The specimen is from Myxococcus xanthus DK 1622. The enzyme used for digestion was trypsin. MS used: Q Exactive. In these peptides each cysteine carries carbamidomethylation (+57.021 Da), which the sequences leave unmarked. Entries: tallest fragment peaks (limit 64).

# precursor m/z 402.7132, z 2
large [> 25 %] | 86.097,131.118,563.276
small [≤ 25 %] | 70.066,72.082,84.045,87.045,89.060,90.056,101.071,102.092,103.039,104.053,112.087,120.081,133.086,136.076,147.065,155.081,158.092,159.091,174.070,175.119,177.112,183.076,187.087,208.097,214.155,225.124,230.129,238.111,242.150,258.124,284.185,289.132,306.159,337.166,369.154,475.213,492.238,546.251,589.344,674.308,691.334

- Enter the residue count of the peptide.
  It has 7 residues.

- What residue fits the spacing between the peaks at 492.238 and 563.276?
  That is a gap of 71.038, so it matches alanine (A) (residue mass 71.037).

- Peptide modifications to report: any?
  No, none.

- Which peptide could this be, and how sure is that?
  AAVAWMR [95%]

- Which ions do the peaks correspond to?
  imm(V) (72.08), imm(M) (104.05), imm(R-17) (112.09), y1-17 (158.09), imm(W) (159.09), y1 (175.12), a3 (214.16), b3 (242.15), y2-17 (289.13), y2 (306.16), y3-17 (475.21), y3 (492.24), y4-17 (546.25), y4 (563.28)

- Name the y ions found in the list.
  y1, y2, y3 and y4.

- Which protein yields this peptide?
  Uncharacterized protein (MXAN_0844, Q1DE17), residues 219 to 225.

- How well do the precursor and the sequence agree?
  The calculated m/z comes out at 402.7129, for an error of +0.8 ppm.

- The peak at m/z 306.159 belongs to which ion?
  The identity of the m/z 306.159 peak is y2: the last 2 residues (MR), charge 1+.